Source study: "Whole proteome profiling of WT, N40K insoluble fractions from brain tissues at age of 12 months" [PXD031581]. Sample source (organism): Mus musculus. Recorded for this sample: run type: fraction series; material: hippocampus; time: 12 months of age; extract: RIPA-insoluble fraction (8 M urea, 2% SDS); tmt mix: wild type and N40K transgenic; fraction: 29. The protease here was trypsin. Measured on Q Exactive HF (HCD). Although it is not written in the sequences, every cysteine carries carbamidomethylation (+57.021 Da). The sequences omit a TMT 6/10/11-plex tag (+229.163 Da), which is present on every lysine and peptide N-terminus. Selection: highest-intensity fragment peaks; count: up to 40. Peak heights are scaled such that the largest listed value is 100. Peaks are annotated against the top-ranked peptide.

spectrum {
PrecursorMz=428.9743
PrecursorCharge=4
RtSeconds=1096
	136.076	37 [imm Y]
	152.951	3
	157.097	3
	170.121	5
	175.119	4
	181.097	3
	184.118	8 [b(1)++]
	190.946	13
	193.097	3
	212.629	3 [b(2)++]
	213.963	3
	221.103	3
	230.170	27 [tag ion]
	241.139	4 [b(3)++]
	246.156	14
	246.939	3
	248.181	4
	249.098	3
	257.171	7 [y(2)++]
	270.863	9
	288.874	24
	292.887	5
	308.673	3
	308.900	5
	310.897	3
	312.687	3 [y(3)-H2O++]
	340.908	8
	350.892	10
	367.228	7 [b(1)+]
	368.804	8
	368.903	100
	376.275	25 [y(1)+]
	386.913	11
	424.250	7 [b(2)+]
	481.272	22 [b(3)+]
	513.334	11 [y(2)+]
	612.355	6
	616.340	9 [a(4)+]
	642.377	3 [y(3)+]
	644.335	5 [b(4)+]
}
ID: HGGYQPSDEHK
Probability correct: 99%
Mods: only the fixed ones | Chemical formula: C69[13C]8H115N19[15N]2O23 | Monoisotopic mass: 1711.8684 Da | Explained intensity: 41% | Backbone bonds with an ion: 7 of 10 | Protein's organism: Mus musculus | Precursor neutral mass: 1711.868 Da | Residues the ladder does not order: Q5-D8